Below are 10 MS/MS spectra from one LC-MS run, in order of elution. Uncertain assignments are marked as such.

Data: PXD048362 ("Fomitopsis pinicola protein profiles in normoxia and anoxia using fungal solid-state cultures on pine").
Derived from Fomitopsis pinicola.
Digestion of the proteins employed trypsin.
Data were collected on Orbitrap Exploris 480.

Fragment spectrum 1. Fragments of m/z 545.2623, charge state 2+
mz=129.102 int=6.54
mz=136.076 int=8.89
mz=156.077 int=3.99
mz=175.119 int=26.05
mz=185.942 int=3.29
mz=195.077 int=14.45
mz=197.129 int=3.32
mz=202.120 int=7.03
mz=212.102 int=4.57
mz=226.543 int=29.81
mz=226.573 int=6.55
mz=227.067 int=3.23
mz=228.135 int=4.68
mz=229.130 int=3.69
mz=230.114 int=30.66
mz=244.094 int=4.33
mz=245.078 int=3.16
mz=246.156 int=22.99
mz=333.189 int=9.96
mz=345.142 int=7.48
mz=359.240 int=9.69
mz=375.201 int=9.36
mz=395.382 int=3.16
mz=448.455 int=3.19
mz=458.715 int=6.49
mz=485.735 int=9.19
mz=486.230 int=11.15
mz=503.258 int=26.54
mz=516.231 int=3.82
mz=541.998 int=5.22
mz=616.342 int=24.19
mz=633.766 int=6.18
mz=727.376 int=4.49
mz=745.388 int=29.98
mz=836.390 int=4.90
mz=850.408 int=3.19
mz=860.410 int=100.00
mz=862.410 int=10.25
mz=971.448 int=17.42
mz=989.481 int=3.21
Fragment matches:
mz,ion
175.119,y1+
246.156,y2+
375.201,y3+
503.258,y4+
616.342,y5+
745.388,y6+
860.410,y7+
230.114,b2+
345.142,b3+
229.130,y2-NH3+
486.230,y4-NH3+
727.376,y6-H2O+
971.448,y8-NH3+
485.735,y8-H2O++
212.102,b2-H2O+
202.120,a2+
227.067,internal DE-H2O
244.094,internal QD
245.078,internal DE
Possible peptides: {"TQDEIQEAR": 0.99}
Modifications: none | Chemical formula: C43H72N14O19 | Mass error: +0.2 ppm

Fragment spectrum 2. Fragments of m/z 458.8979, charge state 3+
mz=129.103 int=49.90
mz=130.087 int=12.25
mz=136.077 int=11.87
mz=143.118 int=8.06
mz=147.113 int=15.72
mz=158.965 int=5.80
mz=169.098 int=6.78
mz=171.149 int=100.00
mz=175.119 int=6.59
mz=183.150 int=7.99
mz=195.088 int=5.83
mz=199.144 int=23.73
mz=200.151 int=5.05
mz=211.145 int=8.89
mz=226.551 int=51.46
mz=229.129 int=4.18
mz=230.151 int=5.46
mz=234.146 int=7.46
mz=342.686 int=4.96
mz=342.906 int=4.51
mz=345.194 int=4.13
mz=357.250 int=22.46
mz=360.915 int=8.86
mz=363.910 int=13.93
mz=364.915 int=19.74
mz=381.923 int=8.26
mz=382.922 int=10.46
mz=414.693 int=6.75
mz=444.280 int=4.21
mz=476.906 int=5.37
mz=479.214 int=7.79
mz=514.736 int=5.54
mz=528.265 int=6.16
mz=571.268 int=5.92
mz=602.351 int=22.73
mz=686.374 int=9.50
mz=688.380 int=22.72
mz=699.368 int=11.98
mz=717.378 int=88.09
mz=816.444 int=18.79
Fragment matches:
mz,ion
147.113,y1+
234.146,y2+
342.686,y6++
195.088,b2+
528.265,b5+
414.693,b7++
479.214,b8++
514.736,b9++
571.268,b10++
129.103,y1-H2O+
130.087,y1-NH3+
136.077,Y immonium
Possible peptides: {"HGIGYYHEALSK": 0.90}
Modifications: none | Chemical formula: C63H91N17O18 | Mass error: -0.7 ppm
Likely interfering peptide: VVDTGSPIK [z=2] - b2+ 199.144, y3+ 357.250, y4+ 444.280, y6+ 602.351, y7+ 717.378, y8+ 816.444

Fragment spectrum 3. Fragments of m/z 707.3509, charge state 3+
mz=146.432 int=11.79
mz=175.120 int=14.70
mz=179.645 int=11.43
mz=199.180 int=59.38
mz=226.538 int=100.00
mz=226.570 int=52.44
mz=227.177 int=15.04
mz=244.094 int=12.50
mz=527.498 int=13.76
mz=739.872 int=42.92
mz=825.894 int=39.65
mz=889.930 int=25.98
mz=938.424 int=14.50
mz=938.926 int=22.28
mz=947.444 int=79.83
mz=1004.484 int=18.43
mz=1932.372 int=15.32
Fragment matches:
mz,ion
175.120,y1+
739.872,y13++
825.894,y15++
889.930,y17++
947.444,y18++
227.177,b2+
938.926,y18-NH3++
199.180,a2+
244.094,internal NE
Possible peptides: {"LLDGAGDYGNEKEAGEGLRR": 0.90}
Modifications: none | Chemical formula: C88H142N28O33 | Mass error: +0.7 ppm

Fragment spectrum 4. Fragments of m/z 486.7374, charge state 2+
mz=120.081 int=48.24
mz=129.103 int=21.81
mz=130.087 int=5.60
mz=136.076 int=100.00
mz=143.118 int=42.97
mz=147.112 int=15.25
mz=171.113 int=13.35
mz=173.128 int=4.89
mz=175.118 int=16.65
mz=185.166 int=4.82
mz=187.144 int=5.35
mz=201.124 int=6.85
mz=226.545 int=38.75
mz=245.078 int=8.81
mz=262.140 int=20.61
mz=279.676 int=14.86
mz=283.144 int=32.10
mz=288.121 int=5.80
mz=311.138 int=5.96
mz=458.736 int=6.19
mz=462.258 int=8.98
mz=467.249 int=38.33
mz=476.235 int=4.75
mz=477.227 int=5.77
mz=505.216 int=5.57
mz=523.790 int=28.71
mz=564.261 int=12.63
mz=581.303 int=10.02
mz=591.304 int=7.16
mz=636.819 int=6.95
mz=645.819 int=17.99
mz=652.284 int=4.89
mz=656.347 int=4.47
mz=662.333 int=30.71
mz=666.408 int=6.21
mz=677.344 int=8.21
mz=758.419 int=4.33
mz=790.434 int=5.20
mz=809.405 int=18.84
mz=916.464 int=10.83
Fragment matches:
mz,ion
147.112,y1+
262.140,y2+
462.258,y4+
591.304,y5+
662.333,y6+
809.405,y7+
311.138,b2+
129.103,y1-H2O+
130.087,y1-NH3+
283.144,a2+
173.128,internal SL-CO
201.124,internal SL
288.121,internal AES
120.081,F immonium
136.076,Y immonium
Possible peptides: {"YFAESLDK": 0.99}
Modifications: none | Chemical formula: C45H65N9O15 | Mass error: +0.2 ppm

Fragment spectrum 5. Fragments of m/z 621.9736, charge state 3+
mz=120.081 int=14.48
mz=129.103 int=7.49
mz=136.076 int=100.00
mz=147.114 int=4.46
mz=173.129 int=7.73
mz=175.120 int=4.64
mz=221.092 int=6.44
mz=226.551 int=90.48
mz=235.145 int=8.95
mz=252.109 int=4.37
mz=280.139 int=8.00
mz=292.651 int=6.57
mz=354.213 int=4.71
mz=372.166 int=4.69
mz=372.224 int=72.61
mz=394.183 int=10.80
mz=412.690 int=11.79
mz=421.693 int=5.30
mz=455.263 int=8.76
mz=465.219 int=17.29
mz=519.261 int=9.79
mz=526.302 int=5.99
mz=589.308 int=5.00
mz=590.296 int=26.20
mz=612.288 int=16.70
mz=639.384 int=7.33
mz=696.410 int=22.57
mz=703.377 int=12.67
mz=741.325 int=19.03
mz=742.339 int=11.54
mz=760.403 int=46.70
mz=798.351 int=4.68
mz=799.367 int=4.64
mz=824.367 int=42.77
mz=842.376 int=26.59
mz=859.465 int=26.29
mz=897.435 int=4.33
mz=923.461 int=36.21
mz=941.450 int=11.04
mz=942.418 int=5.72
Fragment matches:
mz,ion
147.114,y1+
372.224,y4+
519.261,y5+
590.296,y6+
703.377,y7+
760.403,y8+
923.461,y9+
280.139,b3+
394.183,b4+
465.219,b5+
612.288,b6+
741.325,b7+
842.376,b8+
421.693,b8++
941.450,b9+
129.103,y1-H2O+
354.213,y4-H2O+
455.263,y5-CH4SO+
526.302,y6-CH4SO+
639.384,y7-CH4SO+
859.465,y9-CH4SO+
824.367,b8-H2O+
412.690,b8-H2O++
221.092,internal YG
252.109,internal HN
120.081,F immonium
136.076,Y immonium
Possible peptides: {"AAHNAFETVYGLAM(ox)PGAK": 0.99}
Modifications: oxidation on M14 | Chemical formula: C83H126N22O25S | Mass error: +0.2 ppm

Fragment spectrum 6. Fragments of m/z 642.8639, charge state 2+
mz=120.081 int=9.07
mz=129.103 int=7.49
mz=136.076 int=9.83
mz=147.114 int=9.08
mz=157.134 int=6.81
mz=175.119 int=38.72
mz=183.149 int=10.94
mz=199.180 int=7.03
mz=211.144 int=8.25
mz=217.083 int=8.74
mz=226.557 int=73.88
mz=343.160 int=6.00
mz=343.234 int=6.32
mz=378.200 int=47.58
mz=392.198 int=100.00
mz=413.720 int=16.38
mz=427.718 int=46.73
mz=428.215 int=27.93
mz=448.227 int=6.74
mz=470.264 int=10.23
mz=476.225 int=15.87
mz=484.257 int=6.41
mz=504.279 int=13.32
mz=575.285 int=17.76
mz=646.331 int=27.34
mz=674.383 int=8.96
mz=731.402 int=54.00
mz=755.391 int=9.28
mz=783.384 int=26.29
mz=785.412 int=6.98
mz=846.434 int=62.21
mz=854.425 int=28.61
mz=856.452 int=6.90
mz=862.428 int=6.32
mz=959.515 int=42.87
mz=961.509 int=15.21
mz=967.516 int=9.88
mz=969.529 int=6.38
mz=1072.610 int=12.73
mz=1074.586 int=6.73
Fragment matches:
mz,ion
147.114,y1+
343.234,y3+
862.428,y7+
961.509,y8+
1074.586,y9+
211.144,b2+
129.103,y1-H2O+
183.149,a2+
120.081,F immonium
Possible peptides: {"IPIVNEFEPVK": 0.90}
Modifications: none | Chemical formula: C61H97N13O17 | Mass error: +0.6 ppm

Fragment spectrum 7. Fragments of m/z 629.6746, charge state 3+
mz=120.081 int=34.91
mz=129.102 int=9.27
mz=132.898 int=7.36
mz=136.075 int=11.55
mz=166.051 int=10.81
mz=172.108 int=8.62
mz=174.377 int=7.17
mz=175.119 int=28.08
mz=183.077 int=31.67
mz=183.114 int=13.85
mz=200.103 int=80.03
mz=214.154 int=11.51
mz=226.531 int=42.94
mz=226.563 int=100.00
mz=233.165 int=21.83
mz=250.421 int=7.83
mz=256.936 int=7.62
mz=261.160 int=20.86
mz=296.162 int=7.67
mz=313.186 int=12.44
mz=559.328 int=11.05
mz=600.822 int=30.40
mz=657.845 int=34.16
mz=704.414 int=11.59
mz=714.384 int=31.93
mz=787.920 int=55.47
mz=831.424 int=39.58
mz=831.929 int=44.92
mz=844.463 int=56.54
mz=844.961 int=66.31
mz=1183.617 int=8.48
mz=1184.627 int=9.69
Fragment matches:
mz,ion
175.119,y1+
559.328,y4+
600.822,y10++
657.845,y11++
714.384,y12++
787.920,y13++
844.463,y14++
200.103,b2+
313.186,b3+
1183.617,y10-NH3+
183.077,b2-NH3+
296.162,b3-NH3+
172.108,a2+
233.165,internal LF-CO
261.160,internal LF
120.081,F immonium
844.961,y14++ isotope
1184.627,y10-NH3+ isotope
Possible peptides: {"AQLFLNPTQVTDDLRR": 0.90}
Modifications: none | Chemical formula: C82H135N25O26 | Mass error: +0.5 ppm

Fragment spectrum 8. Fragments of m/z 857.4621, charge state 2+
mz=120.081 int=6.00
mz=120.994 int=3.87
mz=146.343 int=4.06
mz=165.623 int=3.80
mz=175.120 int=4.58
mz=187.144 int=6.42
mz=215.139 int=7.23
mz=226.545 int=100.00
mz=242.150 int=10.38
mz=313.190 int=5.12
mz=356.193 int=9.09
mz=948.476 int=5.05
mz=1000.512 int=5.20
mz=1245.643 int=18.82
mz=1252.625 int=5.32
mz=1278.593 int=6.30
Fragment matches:
mz,ion
175.120,y1+
948.476,y8+
1245.643,y11+
242.150,b2+
356.193,b3+
Possible peptides: {"LQNLPSISLPTDYPR": 0.90}
Modifications: none | Chemical formula: C77H124N20O24 | Mass error: -0.1 ppm

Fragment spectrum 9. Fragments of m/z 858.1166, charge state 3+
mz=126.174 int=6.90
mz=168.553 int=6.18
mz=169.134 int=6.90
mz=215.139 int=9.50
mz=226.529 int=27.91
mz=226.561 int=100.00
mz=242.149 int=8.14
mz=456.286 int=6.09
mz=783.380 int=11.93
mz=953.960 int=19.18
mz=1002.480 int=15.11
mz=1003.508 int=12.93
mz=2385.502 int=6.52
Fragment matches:
mz,ion
783.380,y15++
953.960,y18++
1002.480,y19++
215.139,b2+
456.286,b4+
242.149,internal AAV
Possible peptides: {"TLLQLPPPFPPQAAVSDMSVHGNR": 0.60}

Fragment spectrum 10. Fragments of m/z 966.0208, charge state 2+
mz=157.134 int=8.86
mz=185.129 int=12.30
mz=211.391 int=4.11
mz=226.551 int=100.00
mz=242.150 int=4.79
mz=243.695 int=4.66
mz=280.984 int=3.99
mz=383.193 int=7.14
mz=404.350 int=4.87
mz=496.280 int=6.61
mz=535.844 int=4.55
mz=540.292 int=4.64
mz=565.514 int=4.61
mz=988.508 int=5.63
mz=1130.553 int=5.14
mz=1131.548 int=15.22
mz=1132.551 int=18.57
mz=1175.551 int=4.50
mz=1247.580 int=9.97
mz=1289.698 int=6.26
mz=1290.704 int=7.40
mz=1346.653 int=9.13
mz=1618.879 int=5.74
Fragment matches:
mz,ion
1289.698,y13+
185.129,b2+
383.193,b4-H2O+
496.280,b5-H2O+
157.134,a2+
1290.704,y13+ isotope
Possible peptides: {"AIESIQSTIEDAGGSLVIK": 0.60}